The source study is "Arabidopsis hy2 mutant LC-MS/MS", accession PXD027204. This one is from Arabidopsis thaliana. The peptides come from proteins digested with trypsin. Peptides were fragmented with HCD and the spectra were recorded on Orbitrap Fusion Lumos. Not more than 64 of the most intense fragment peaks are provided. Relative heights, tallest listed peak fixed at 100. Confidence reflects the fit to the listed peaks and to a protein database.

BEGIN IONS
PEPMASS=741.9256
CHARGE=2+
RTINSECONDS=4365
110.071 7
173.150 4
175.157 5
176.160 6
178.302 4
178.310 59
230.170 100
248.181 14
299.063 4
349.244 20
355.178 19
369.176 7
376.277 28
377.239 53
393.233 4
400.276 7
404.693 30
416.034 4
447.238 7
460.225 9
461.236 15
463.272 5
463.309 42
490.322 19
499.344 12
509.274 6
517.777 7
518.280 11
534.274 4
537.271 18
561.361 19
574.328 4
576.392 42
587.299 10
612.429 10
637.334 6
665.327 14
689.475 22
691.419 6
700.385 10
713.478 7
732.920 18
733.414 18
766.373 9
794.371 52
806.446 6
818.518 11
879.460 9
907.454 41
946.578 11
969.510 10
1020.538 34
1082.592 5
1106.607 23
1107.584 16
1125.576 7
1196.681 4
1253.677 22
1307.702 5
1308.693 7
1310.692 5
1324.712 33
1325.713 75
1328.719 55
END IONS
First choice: (tmt)-FC(cam)QEILSK(tmt) (almost certain, 99%)
Mods: a TMT 6/10/11-plex tag on the N-terminus, carbamidomethylation on C2 and a TMT 6/10/11-plex tag on K8 | Observed mass: 1481.837 Da | Order not fixed by the main ion series: none
Assigned peaks: {"tag ion": 230.170, "a1": 349.244, "y1": 376.277, "b1": 377.239, "y2": 463.309, "a2": 509.274, "b2": 537.271, "y3": 576.392, "a3": 637.334, "b3": 665.327, "y4": 689.475, "parent-H2O++": 732.920, "parent-NH3++": 733.414, "a4": 766.373, "b4": 794.371, "y5": 818.518, "a5": 879.460, "b5": 907.454, "y6": 946.578, "b6": 1020.538, "y7": 1106.607}